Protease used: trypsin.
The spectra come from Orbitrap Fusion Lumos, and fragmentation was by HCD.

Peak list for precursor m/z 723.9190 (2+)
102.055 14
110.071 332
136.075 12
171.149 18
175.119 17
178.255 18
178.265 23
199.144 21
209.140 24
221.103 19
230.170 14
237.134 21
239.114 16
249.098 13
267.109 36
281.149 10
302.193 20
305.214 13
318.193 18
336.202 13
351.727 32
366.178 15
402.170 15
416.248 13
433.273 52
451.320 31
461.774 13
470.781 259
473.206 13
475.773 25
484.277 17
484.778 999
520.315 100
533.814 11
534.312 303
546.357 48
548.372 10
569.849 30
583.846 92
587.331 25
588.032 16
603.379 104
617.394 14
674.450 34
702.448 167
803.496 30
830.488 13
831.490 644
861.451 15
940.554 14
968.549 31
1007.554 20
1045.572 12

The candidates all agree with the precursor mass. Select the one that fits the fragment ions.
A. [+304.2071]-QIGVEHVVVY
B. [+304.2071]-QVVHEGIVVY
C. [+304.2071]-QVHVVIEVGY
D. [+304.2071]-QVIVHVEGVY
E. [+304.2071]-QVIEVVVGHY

A; [+304.2071]-QIGVEHVVVY. The number of matched b and y ions is 10 for A, 4 for B, 1 for C, 3 for D and 1 for E.

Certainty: 99%
Annotation: 102.055 (imm(E)); 110.071 (imm(H)); 136.075 (imm(Y)); 171.149 (int VV-CO); 199.144 (int VV); 209.140 (int HV-CO); 237.134 (int HV); 239.114 (int EH-CO); 249.098 (int EH-H2O); 267.109 (int EH); 281.149 (y2); 305.214 (tag ion); 336.202 (int HVV); 366.178 (int VEH); 433.273 (b1); 475.773 (b6-H2O++); 484.778 (b6++); 534.312 (b7++); 546.357 (b2); 583.846 (b8++); 603.379 (b3); 674.450 (a4); 702.448 (b4); 803.496 (a5); 831.490 (b5); 940.554 (a6); 968.549 (b6)